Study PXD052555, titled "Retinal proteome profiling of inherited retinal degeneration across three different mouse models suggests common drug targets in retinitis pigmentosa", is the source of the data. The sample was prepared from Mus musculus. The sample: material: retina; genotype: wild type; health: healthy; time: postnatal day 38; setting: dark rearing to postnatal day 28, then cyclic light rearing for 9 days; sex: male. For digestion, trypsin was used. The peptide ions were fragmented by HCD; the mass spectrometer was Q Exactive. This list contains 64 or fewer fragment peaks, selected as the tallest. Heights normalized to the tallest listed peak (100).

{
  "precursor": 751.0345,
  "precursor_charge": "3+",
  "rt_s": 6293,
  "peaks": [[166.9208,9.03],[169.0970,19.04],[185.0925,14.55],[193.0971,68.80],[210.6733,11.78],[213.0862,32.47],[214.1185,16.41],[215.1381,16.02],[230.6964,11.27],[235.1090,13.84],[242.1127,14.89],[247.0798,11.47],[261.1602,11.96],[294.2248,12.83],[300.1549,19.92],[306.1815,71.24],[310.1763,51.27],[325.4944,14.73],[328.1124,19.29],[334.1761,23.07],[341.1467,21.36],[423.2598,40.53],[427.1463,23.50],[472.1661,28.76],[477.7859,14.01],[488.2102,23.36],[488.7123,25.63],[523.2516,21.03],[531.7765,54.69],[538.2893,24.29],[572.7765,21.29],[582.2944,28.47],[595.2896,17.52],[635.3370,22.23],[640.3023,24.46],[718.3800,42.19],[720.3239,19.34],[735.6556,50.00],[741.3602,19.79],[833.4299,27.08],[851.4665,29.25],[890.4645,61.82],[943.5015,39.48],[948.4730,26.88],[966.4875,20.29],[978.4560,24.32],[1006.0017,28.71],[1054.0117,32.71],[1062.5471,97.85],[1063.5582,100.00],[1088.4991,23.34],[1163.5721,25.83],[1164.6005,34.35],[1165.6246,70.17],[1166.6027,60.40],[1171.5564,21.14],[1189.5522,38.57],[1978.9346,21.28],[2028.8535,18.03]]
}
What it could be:
1) (+57.02)-SPDDPSRYITPDQLADLYK (0.75)
Identified fragments:
- a2, 214.1185
- b2, 242.1127
- int. LAD, 300.1549
- y2, 310.1763
- int. PDD, 328.1124
- int. PDQ, 341.1467
- y3, 423.2598
- b4, 472.1661
- b8++, 488.2102
- b8++ iso1, 488.7123
- y9++, 531.7765
- y4, 538.2893
- y10++, 582.2944
- y7-NH3, 833.4299
- y15++, 890.4645
- y8-NH3, 948.4730
- y18++, 1054.0117
- y9, 1062.5471
- y9 iso1, 1063.5582
- b9, 1088.4991
- b10, 1189.5522